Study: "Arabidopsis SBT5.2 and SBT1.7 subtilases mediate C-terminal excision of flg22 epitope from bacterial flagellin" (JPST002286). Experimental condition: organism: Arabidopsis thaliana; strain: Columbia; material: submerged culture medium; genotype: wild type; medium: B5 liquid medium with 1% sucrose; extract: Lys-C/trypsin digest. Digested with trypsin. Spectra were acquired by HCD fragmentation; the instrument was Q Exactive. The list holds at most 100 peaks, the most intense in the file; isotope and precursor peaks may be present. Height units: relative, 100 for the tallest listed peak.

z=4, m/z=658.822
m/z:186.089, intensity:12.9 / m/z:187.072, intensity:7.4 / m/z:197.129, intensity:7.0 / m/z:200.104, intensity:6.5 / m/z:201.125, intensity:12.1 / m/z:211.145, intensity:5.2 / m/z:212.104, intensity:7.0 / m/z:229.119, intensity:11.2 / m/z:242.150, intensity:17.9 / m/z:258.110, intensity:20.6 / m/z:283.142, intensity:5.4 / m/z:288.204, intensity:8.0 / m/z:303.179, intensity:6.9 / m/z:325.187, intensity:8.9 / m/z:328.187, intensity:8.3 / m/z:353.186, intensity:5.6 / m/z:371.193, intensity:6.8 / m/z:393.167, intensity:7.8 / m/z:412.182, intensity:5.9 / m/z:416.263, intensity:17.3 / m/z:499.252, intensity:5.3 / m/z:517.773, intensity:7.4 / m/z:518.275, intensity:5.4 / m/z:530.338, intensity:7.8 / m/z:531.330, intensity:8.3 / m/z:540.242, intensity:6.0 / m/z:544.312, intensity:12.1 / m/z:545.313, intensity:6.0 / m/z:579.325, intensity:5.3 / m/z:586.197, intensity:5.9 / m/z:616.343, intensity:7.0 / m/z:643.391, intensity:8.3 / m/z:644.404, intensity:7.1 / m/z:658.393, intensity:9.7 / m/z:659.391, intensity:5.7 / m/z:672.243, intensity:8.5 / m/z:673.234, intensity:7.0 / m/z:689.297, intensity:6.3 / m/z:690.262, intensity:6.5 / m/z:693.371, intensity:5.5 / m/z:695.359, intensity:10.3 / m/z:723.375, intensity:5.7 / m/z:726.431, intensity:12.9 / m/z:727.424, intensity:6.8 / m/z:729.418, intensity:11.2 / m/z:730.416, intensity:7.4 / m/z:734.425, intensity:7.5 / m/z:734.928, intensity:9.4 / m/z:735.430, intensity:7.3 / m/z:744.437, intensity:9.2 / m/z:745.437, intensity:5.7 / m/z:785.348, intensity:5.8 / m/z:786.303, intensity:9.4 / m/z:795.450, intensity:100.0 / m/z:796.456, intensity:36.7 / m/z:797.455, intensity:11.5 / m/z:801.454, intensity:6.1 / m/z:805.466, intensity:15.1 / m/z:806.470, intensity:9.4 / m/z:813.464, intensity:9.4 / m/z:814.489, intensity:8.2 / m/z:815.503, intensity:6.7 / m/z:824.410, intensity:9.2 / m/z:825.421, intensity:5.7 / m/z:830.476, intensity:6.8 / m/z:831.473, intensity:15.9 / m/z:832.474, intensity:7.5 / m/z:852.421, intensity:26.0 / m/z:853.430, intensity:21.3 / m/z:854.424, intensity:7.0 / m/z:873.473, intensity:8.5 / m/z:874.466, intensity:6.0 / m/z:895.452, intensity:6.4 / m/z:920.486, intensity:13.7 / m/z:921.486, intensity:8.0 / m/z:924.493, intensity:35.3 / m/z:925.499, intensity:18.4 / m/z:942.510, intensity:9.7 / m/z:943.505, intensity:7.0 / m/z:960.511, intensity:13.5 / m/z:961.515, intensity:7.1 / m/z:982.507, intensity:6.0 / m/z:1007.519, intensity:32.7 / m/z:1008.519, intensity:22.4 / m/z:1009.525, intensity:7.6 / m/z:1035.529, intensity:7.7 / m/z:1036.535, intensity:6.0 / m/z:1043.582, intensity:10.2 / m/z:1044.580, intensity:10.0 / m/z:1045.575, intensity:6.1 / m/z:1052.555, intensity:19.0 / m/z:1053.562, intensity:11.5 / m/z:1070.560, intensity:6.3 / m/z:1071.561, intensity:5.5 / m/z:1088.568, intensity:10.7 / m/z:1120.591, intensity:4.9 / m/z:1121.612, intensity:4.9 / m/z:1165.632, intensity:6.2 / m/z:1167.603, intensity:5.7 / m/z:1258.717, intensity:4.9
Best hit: NANDGMSLAQTAEGALQESTNILQR
Estimated confidence: 90%
Mods: none; Molecular formula: C106H178N34O42S; Theoretical neutral mass: 2631.2559 Da; Explained intensity: 20%; Bond coverage: 9 of 24; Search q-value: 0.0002; From protein: Flagellin (fliC, Q884Y7); Position in protein: 67-91; Precursor neutral mass: 2631.259 Da
Fragment assignments:
mz,ion
416.263,y3+
831.473,y7+
960.511,y8+
726.431,y6-H2O+
186.089,b2+
1088.568,y9+
942.510,y8-H2O+
813.464,y7-H2O+
786.303,b8-NH3+
744.437,y6+
672.243,b7-H2O+
643.391,y5+
832.474,y7+ iso1
961.515,y8+ iso1
943.505,y8-H2O+ iso1
673.234,b7-NH3+
303.179,y2+
727.424,y6-NH3+
690.262,b7+
1070.560,y9-H2O+
586.197,b6-NH3+
745.437,y6+ iso1
1071.561,y9-H2O+ iso1
Probably co-isolated: HSLLGASGEISDFQEILR, 3+, precursor 658.01. Ions: y2+ 288.204, b6+ 579.325, y5+ 658.393, y6+ 805.466, b9+ 852.421, y7+ 920.486, y8+ 1007.519